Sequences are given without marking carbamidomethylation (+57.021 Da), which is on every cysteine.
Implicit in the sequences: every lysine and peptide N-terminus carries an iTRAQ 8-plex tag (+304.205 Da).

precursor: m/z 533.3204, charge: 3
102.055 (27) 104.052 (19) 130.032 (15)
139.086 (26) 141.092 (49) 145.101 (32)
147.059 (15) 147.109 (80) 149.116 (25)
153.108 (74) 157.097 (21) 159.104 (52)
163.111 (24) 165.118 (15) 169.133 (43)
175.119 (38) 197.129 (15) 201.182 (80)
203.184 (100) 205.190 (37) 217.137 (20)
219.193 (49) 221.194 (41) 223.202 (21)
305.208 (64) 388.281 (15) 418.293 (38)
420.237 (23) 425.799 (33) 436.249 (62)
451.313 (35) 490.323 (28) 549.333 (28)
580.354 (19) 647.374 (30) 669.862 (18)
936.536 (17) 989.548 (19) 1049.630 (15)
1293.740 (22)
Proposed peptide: MIIEEAKR
How sure: fairly confident, 85%
Not ruled out: MILEKEAR (doubtful, 5%)
Share of listed intensity explained: 20%; Backbone bonds with an ion: 4 of 7; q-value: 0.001; Protein match: T-complex protein 1 subunit epsilon (CCT5, A0A452F3U3); Neutral mass: 1596.939 Da
Fragment ions for the first candidate:
| m/z | ion |
|---|---|
| 305.208 | intact tag |
| 436.249 | b1 |
| 175.119 | y1 |
| 549.333 | b2 |
| 102.055 | imm(E) |
| 104.052 | imm(M) |
| 936.536 | y5 |
| 1049.630 | y6 |

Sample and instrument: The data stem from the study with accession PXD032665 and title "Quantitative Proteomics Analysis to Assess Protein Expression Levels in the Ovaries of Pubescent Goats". The sample comes from Capra hircus. Conditions of this sample: strain: Anhui white goat; material: ovary; itraq mix: prepubertal and pubertal ovaries. Protein digestion was performed with trypsin. Instrument used: Q Exactive HF.